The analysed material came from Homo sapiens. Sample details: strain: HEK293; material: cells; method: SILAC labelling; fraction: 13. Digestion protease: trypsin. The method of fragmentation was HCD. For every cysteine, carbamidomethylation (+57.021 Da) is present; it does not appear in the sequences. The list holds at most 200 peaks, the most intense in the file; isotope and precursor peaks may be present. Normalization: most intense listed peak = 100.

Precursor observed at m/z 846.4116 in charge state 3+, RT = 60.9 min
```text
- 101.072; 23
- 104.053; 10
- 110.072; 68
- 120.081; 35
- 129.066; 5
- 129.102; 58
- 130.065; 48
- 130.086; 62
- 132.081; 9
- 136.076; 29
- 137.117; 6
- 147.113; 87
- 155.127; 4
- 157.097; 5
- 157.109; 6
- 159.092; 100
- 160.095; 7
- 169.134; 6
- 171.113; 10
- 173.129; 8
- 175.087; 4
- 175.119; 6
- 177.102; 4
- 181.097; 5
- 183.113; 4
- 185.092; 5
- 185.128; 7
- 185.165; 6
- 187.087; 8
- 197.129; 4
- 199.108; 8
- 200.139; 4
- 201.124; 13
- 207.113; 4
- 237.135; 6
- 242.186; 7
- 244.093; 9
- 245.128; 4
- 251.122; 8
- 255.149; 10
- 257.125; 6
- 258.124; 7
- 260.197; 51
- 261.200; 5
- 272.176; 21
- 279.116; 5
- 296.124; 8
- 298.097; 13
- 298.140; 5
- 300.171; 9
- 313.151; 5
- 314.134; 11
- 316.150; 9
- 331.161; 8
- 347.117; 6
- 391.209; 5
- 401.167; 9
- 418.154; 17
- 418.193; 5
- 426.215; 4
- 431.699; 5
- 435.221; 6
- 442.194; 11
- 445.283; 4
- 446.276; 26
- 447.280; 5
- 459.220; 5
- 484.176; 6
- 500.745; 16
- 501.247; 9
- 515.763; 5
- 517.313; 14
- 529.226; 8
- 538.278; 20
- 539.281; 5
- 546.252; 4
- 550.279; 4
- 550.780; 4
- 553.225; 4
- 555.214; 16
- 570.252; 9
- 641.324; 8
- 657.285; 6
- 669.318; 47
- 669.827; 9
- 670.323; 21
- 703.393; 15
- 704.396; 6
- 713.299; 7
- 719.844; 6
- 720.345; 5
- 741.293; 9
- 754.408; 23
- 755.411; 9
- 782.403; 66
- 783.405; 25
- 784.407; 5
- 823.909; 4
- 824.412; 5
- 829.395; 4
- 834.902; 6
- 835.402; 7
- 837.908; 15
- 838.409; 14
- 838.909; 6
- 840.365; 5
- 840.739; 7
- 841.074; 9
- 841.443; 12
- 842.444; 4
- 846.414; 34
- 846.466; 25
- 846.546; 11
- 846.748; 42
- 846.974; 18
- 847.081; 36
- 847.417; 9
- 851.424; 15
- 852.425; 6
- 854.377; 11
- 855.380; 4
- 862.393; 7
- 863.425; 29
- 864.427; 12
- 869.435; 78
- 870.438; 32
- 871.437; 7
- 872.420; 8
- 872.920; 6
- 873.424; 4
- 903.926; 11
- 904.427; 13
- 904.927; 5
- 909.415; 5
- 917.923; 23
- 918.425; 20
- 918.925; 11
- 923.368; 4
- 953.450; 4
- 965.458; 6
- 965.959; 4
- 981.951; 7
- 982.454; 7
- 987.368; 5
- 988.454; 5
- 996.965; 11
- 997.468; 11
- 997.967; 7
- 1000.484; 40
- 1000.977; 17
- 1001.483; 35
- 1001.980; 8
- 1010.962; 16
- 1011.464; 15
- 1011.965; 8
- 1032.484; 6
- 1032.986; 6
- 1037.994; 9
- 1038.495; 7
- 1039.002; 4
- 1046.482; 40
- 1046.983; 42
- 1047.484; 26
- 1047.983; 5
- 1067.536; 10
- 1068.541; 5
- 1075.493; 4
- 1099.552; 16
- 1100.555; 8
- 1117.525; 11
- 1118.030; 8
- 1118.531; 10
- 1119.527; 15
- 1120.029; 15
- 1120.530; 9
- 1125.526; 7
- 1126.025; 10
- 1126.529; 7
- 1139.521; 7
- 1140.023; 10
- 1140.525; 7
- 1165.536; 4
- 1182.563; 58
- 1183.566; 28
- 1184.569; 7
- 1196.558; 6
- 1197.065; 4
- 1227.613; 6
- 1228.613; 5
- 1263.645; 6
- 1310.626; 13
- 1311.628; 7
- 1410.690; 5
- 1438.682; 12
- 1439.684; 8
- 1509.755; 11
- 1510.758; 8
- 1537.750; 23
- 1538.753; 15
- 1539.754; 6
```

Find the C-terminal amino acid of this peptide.
The residue is lysine (K).

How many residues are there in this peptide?
A total of 20 residues.

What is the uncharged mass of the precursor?
It comes to 2536.213 Da, via (m/z − 1.00728) × 3.

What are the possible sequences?
RSFFMISPTDQQVHCWAWLK
Posterior probability: 0.99

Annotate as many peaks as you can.
147.113: y1
260.197: y2
446.276: y3
517.313: y4
703.393: y5
863.425: y6
1000.484: y7
500.745: y7^2
1099.552: y8
550.279: y8^2
1227.613: y9
834.902: y13^2
391.209: b3
538.278: b4
669.318: b5
782.403: b6
869.435: b7
435.221: b7^2
1067.536: b9
1182.563: b10
1310.626: b11
1438.682: b12
719.844: b12^2
1537.750: b13
837.908: b14^2
917.923: b15^2
1010.962: b16^2
1046.482: b17^2
1139.521: b18^2
129.102: y1-18
130.086: y1-17
242.186: y2-18
851.424: b7-18
426.215: b7-18^2
1165.536: b10-17
829.395: b14-17^2
909.415: b15-17^2
641.324: a5
754.408: a6
841.443: a7
1410.690: a12
1509.755: a13
840.739: parent-17^3
846.414: parent^3
157.097: int SP-28
171.113: int PT-28
173.129: int IS-28
181.097: int PT-18
183.113: int IS-18
185.092: int SP
199.108: int PT
201.124: int IS
237.135: int VH
244.093: int DQ
251.122: int FM-28
257.125: int QQ
258.124: int WA
272.176: int WL-28
279.116: int FM
296.124: int PTD-18
298.097: int HC
300.171: int WL
314.134: int PTD
347.117: int CW
401.167: int SPTD
418.154: int CWA
442.194: int PTDQ
484.176: int HCW
555.214: int HCWA
570.252: int PTDQQ
101.072: Q immonium
104.053: M immonium
110.072: H immonium
120.081: F immonium
159.092: W immonium
160.095: W immonium+i
261.200: y2+i
447.280: y3+i
501.247: y7^2+i
539.281: b4+i
550.780: y8^2+i
670.323: b5+i
704.396: y5+i
720.345: b12^2+i
755.411: a6+i
783.405: b6+i
784.407: b6+2i
835.402: y13^2+i
838.409: b14^2+i
838.909: b14^2+2i
841.074: parent-17^3+i
842.444: a7+i
846.748: parent^3+i
847.081: parent^3+2i
847.417: parent^3+3i
852.425: b7-18+i
864.427: y6+i
870.438: b7+i
871.437: b7+2i
918.425: b15^2+i
918.925: b15^2+2i
1001.483: y7+i
1011.464: b16^2+i
1011.965: b16^2+2i
1046.983: b17^2+i
1047.484: b17^2+2i
1047.983: b17^2+3i
1068.541: b9+i
1100.555: y8+i
1140.023: b18^2+i
1140.525: b18^2+2i
1183.566: b10+i
1184.569: b10+2i
1228.613: y9+i
1311.628: b11+i
1439.684: b12+i
1510.758: a13+i
1538.753: b13+i
1539.754: b13+2i

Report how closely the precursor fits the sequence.
theoretical_mz=846.4121; error=-0.6 ppm.

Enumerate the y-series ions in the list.
y1, y2, y3, y4, y5, y6, y7, y8, y9 and y13.